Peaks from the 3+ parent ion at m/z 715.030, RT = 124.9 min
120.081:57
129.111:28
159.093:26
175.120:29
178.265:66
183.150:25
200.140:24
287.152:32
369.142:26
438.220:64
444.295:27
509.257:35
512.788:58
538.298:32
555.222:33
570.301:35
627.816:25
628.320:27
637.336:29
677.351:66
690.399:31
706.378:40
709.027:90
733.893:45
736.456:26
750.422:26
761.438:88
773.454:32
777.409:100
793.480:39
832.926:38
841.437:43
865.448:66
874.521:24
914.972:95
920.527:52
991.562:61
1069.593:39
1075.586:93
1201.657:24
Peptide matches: {"QWFQSIVDDAGSPRPVANR": "99%"}
Molecular formula: C94H143N29O29; Protein match: Ancillary SecYEG translocon subunit (RHE_CH03109, Q2K5L1); Protein's organism: Rhizobium etli; Measured neutral mass: 2142.068 Da
Annotated peaks: immonium F at 120.081; immonium W at 159.093; y1 at 175.120; a2 at 287.152; y10(2+) at 512.788; y11(2+) at 570.301; y12(2+) at 627.816; y12(2+)+i at 628.320; y13(2+) at 677.351; p-H2O(3+) at 709.027; y14(2+) at 733.893; y15(2+) at 777.409; y16-NH3(2+) at 832.926; y16(2+) at 841.437; y17(2+) at 914.972

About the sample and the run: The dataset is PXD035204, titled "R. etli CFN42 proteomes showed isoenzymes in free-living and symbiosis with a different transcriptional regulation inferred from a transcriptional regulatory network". The specimen is from Rhizobium etli CFN 42. Experimental condition: strain: CFN42; material: bacteroids from root nodules; setting: symbiosis with Phaseolus vulgaris; time: 18 days post-inoculation. Peptides were generated by digestion with trypsin. Setup: LTQ, HCD.